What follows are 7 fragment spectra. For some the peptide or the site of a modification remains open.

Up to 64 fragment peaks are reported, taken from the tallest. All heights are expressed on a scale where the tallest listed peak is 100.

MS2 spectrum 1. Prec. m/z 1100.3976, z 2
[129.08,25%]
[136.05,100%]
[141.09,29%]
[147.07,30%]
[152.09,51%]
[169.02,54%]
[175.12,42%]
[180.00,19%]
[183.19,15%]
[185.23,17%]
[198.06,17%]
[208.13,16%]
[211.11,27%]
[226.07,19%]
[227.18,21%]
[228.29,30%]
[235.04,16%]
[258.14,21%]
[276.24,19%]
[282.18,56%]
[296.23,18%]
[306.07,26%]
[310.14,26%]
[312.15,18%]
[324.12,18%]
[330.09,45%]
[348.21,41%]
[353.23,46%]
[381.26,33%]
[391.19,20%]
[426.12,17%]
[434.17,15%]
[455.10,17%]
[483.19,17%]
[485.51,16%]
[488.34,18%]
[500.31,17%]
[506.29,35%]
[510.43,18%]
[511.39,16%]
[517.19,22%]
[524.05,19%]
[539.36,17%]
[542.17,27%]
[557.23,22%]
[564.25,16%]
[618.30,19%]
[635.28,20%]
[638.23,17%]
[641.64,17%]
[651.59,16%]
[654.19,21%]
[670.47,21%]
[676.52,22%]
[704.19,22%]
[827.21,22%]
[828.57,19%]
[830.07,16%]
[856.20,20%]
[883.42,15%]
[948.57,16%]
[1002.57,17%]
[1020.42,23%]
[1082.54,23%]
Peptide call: APLVASDSSSS[+79.9663]GGSDS[+79.9663]EDDEK, probability 0.20; APLVASDSSS[+79.9663]SGGSDS[+79.9663]EDDEK, probability 0.15; APLVASDS[+79.9663]SSSGGSDS[+79.9663]EDDEK, probability 0.15; APLVASDSS[+79.9663]SSGGSDS[+79.9663]EDDEK, probability 0.15; anything else, probability 0.35
Positional isomers that this scan does not fully resolve.
Fragment ions, taking the likeliest candidate: 282.18 b3, 169.02 b2, 353.23 a4, 506.29 y4, 381.26 b4, 147.07 y1, 141.09 a2, 129.08 y1-H2O, 1020.42 y10-H3PO4, 1082.54 b11, 704.19 y6-H3PO4, 258.14 y2-H2O, 654.19 b7, 391.19 y3, 635.28 y5, 618.30 y5-NH3, 276.24 y2, 828.57 b9, 539.36 b6, 434.17 b5-H2O

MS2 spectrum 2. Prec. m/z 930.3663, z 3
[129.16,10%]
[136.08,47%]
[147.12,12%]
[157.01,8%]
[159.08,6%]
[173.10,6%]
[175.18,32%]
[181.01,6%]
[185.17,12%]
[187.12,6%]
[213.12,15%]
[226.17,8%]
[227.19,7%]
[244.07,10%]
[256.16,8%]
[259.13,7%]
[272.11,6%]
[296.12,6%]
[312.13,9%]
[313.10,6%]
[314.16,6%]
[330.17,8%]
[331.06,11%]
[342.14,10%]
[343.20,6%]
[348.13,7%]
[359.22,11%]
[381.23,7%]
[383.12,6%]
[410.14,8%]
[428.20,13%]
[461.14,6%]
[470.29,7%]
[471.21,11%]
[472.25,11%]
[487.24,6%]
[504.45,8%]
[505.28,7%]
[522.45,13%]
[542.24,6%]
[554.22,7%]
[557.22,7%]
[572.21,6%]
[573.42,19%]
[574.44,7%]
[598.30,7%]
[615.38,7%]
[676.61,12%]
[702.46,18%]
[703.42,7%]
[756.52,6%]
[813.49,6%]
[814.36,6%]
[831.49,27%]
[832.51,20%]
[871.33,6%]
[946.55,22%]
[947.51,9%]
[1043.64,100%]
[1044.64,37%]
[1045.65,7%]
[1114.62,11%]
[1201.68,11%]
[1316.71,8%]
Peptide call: SSSNES[+79.9663]FSSNQS[+79.9663]ADSAPDEETLALR, probability 0.10; SS[+79.9663]SNESFSSNQS[+79.9663]ADSAPDEETLALR, probability 0.10; S[+79.9663]SSNESFSSNQS[+79.9663]ADSAPDEETLALR, probability 0.10; SSSNES[+79.9663]FS[+79.9663]SNQSADSAPDEETLALR, probability 0.10; anything else, probability 0.60
Positional isomers that this scan does not fully resolve.
Fragment ions, taking the likeliest candidate: 1043.64 y9, 1044.64 y9 isotope, 175.18 y1, 831.49 y7, 946.55 y8, 573.42 y5, 702.46 y6, 522.45 y9++, 147.12 a2, 1201.68 y11, 359.22 y3, 1114.62 y10, 244.07 b3-H2O, 947.51 y8 isotope, 410.14 b7++, 1316.71 y12, 574.44 y5 isotope, 703.42 y6 isotope, 487.24 b5-H2O, 813.49 y7-H2O

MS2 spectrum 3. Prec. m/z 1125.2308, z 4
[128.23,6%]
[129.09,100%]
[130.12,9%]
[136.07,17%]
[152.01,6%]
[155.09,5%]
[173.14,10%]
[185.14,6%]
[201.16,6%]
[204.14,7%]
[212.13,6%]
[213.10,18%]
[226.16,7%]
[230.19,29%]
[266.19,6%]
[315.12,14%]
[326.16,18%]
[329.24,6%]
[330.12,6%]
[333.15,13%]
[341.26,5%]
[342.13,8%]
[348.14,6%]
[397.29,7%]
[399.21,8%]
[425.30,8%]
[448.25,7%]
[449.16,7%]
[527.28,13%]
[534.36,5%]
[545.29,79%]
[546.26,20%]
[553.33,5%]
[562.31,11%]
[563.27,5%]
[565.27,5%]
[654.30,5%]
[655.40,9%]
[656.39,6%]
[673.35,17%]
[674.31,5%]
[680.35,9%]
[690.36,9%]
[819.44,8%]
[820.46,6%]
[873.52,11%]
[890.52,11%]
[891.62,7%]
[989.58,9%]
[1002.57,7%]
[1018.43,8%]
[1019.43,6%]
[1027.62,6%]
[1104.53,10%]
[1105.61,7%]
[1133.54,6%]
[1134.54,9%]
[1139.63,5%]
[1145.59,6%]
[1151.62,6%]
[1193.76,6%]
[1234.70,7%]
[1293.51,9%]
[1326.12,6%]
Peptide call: no confident match

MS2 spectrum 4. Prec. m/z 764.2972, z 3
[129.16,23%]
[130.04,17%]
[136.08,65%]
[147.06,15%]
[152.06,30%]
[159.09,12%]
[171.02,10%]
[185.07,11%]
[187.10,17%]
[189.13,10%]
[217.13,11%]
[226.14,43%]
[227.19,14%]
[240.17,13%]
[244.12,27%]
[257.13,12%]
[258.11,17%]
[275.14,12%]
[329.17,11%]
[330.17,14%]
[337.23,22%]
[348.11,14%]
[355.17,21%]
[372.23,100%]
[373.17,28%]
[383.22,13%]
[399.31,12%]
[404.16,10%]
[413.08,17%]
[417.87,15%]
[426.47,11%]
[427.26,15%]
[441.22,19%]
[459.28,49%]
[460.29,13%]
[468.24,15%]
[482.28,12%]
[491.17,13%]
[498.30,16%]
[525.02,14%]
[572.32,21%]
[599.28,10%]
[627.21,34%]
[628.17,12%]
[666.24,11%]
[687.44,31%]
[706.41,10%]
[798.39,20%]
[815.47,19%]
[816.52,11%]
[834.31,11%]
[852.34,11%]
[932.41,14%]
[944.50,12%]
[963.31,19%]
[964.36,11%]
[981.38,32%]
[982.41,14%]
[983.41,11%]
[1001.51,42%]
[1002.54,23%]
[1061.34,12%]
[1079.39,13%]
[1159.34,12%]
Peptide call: SESHGES[+79.9663]S[+79.9663]SELGEQDLSPQK, probability 0.45; SESHGES[+79.9663]SS[+79.9663]ELGEQDLSPQK, probability 0.25; SESHGESS[+79.9663]S[+79.9663]ELGEQDLSPQK, probability 0.20
Positional isomers that this scan does not fully resolve.
Fragment ions, taking the likeliest candidate: 372.23 y3, 459.28 y4, 1001.51 y9, 627.21 b6, 687.44 y6, 373.17 y3 isotope, 129.16 y1-H2O, 1002.54 y9 isotope, 572.32 y5, 798.39 y7-NH3, 441.22 b4, 815.47 y7, 498.30 b5, 147.06 y1, 460.29 y4 isotope, 1079.39 b10-H3PO4, 628.17 b6 isotope, 1159.34 b10-H2O, 944.50 y8, 275.14 y2, 217.13 b2, 816.52 y7 isotope, 599.28 a6, 189.13 a2

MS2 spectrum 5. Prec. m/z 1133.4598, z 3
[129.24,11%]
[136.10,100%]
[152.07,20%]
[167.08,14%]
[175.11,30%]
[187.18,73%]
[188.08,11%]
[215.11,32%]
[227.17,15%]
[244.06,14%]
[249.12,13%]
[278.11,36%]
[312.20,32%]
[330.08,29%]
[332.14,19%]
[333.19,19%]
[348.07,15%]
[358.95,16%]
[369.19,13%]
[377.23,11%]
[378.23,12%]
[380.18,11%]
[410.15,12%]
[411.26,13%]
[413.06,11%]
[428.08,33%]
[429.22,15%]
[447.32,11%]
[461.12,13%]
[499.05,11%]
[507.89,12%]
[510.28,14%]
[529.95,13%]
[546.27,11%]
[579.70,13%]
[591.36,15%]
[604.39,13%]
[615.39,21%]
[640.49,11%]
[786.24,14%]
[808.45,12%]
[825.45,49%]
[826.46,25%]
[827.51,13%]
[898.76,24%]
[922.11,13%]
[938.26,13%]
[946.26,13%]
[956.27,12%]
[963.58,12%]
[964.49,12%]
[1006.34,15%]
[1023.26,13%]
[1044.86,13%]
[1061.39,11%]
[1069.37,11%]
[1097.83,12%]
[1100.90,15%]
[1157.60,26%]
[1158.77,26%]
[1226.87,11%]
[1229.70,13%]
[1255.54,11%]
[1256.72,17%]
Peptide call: unidentified

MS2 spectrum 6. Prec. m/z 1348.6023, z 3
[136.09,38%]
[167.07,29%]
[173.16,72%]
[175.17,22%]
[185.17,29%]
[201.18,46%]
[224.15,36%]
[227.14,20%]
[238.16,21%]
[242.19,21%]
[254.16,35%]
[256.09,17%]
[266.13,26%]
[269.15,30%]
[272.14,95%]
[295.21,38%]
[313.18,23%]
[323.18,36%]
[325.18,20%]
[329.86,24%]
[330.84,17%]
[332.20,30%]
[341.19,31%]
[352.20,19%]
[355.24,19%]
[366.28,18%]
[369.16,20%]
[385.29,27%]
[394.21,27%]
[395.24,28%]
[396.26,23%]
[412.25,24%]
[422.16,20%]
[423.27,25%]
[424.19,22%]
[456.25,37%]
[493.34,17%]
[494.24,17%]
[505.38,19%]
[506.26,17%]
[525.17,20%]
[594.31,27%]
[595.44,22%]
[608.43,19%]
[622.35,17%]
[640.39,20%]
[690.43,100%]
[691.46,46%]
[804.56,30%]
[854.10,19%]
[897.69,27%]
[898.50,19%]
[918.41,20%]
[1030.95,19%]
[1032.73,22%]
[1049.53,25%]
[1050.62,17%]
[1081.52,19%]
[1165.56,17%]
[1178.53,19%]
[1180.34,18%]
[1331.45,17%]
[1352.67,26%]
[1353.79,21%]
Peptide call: unknown

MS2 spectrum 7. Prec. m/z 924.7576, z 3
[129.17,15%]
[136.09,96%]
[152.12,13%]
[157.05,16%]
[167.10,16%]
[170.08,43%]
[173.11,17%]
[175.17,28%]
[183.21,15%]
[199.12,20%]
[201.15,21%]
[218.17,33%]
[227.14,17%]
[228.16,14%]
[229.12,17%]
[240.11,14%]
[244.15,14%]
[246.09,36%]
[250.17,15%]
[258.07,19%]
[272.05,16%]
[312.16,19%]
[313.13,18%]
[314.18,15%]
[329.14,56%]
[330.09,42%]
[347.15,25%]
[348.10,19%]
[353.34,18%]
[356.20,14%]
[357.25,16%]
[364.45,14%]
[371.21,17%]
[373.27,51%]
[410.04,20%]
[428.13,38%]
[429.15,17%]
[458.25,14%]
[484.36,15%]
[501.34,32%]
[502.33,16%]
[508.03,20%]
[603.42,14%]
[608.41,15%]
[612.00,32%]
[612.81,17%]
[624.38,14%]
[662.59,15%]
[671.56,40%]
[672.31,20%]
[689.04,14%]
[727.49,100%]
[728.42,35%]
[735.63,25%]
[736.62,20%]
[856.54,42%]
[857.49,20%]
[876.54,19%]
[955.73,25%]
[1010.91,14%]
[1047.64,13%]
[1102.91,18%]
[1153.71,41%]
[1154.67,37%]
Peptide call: NMTVEQLLTGS[+79.9663]PTS[+79.9663]PTVEPEKPTR, probability 0.60; NMTVEQLLT[+79.9663]GSPTS[+79.9663]PTVEPEKPTR, probability 0.10; NMTVEQLLTGSPT[+79.9663]S[+79.9663]PTVEPEKPTR, probability 0.10; anything else, probability 0.20
Positional isomers that this scan does not fully resolve.
Fragment ions, taking the likeliest candidate: 727.49 y6, 329.14 b3-H2O, 373.27 y3, 856.54 y7, 1153.71 y10, 1154.67 y10 isotope, 246.09 b2, 728.42 y6 isotope, 218.17 a2, 501.34 y4, 612.00 y11-H3PO4++, 175.17 y1, 347.15 b3, 857.49 y7 isotope, 229.12 b2-NH3, 662.59 y12-H3PO4++, 484.36 y4-NH3, 356.20 y3-NH3, 364.45 y6++

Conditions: Source species: Mus musculus. Instrument = Orbitrap Fusion Lumos. Expect fragment mass errors of up to 0.5 m/z.